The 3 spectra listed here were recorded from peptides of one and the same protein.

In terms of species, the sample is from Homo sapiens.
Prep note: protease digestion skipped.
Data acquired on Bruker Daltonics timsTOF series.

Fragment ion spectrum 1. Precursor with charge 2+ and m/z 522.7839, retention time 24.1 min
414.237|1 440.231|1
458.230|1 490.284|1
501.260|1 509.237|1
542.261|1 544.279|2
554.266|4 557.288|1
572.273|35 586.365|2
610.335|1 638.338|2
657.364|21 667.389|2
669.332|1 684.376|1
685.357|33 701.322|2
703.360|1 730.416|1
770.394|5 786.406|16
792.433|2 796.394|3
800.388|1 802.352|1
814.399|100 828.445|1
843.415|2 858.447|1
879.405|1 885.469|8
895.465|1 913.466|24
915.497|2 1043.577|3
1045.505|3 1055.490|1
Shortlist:
1) ERATNIEVL (99%)
Fragment matches: 458.23 = b4, 544.28 = a5, 554.27 = b5-H2O, 572.27 = b5, 657.36 = a6, 685.36 = b6, 786.41 = a7, 796.39 = b7-H2O, 814.40 = b7, 885.47 = a8, 913.47 = b8

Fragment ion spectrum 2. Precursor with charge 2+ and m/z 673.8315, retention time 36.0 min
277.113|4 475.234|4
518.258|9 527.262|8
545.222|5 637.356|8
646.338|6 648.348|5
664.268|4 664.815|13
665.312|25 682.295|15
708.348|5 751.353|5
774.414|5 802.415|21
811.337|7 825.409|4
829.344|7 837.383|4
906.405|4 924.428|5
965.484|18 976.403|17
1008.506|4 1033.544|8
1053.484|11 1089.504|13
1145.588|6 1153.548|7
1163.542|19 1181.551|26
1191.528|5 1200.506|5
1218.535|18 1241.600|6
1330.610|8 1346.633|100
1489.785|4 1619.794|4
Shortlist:
1) KEIFFHYSEF (90%)
Fragment matches: 277.11 = y2-H2O, 518.26 = b8-NH3++, 545.22 = y4, 648.35 = b5-NH3, 664.27 = y5-H2O, 664.82 = precursor-H2O++, 665.31 = precursor-NH3++, 682.30 = y5, 774.41 = a6, 802.42 = b6, 811.34 = y6-H2O, 829.34 = y6, 965.48 = b7, 976.40 = y7, 1089.50 = y8, 1153.55 = a9, 1163.54 = b9-H2O, 1181.55 = b9, 1200.51 = y9-H2O, 1218.54 = y9, 1346.63 = precursor

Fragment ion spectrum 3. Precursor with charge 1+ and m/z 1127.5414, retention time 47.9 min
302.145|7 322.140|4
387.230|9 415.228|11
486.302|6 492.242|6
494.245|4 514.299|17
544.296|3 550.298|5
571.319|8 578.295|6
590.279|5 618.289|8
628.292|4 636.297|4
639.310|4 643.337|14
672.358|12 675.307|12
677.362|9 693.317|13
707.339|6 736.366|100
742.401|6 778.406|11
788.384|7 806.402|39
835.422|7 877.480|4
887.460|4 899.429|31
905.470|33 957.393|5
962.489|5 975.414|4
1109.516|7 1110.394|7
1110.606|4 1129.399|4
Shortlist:
1) EVYPFGIVGM(+15.99) (99%)
Fragment matches: 302.15 = int. PFG, 322.14 = y3, 415.23 = int. PFGI, 492.24 = y5, 514.30 = int. PFGIV, 571.32 = int. PFGIVG, 618.29 = b5-H2O, 636.30 = b5, 639.31 = y6, 672.36 = y7-CH4SO, 675.31 = b6-H2O, 693.32 = b6, 736.37 = y7, 778.41 = a7, 788.38 = b7-H2O, 806.40 = b7, 835.42 = y8-CH4SO, 877.48 = a8, 887.46 = b8-H2O, 899.43 = y8, 905.47 = b8, 962.49 = b9, 1109.52 = precursor-H2O

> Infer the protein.
Cold shock domain-containing protein E1 (CSDE1, O75534).

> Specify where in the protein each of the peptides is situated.
KEIFFHYSEF (207-216), ERATNIEVL (329-337), EVYPFGIVGM (630-639).

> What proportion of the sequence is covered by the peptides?
covered=29; length=798 residues; coverage=4%